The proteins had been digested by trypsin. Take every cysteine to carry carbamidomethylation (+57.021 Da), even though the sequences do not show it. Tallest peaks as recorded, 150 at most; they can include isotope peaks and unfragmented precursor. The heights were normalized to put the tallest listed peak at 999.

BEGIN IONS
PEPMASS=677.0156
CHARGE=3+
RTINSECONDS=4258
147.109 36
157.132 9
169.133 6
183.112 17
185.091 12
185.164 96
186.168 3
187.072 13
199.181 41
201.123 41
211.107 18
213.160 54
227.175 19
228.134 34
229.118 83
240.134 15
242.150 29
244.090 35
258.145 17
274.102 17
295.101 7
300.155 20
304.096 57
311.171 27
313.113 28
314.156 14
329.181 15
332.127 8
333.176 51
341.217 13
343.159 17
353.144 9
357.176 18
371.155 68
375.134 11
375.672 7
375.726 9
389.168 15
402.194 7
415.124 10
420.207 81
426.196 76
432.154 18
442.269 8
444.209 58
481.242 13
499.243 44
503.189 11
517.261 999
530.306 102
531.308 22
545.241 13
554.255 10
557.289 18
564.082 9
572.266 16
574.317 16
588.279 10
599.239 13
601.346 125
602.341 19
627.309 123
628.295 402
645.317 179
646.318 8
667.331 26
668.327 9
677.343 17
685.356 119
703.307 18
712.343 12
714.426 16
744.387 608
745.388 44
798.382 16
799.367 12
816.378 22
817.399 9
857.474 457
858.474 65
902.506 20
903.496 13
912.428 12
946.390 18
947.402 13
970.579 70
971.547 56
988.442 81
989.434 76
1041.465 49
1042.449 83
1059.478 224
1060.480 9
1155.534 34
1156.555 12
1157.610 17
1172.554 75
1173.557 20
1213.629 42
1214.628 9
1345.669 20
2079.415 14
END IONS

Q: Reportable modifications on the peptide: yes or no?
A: No.

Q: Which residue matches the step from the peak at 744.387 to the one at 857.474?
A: The residue matching the gap of 113.087 is leucine or isoleucine (L/I), residue mass 113.084.

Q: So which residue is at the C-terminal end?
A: Lysine, written K.

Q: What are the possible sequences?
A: {"IDAGSLQMGDALLVQPSGEK": "almost certain"}

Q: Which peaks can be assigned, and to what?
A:
internal PS: 185.091
internal LV-CO: 185.164
internal LV-CO isotope: 186.168
internal DA: 187.072
internal LL-CO: 199.181
a2: 201.123
b2-H2O: 211.107
internal LV: 213.160
internal LL: 227.175
internal VQ: 228.134
b2: 229.118
internal LQ: 242.150
internal DAG: 244.090
y2-H2O: 258.145
internal SGE: 274.102
b3: 300.155
internal MGD: 304.096
y6-H2O++: 314.156
a4: 329.181
y3: 333.176
internal LVQ: 341.217
b4: 357.176
internal PSGE: 371.155
internal MGDA: 375.134
y4-H2O: 402.194
y4: 420.207
b5-H2O: 426.196
internal QMGD: 432.154
b5: 444.209
y5-H2O: 499.243
y5: 517.261
b6: 557.289
y6-H2O: 627.309
y6-NH3: 628.295
y6: 645.317
y6 isotope: 646.318
b7-H2O: 667.331
b7: 685.356
y7: 744.387
y7 isotope: 745.388
b8-H2O: 798.382
b8-NH3: 799.367
b8: 816.378
y8: 857.474
y8 isotope: 858.474
b10: 988.442
b11-H2O: 1041.465
b11-NH3: 1042.449
b11: 1059.478
b11 isotope: 1060.480
b12-NH3: 1155.534
b12: 1172.554
b12 isotope: 1173.557
y12: 1213.629
y12 isotope: 1214.628

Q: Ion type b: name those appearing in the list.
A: b2, b3, b4, b5, b6, b7, b8, b10, b11 and b12.

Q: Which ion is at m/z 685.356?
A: Peak m/z 685.356 -> b7: the first 7 residues (IDAGSLQ), charge 1+.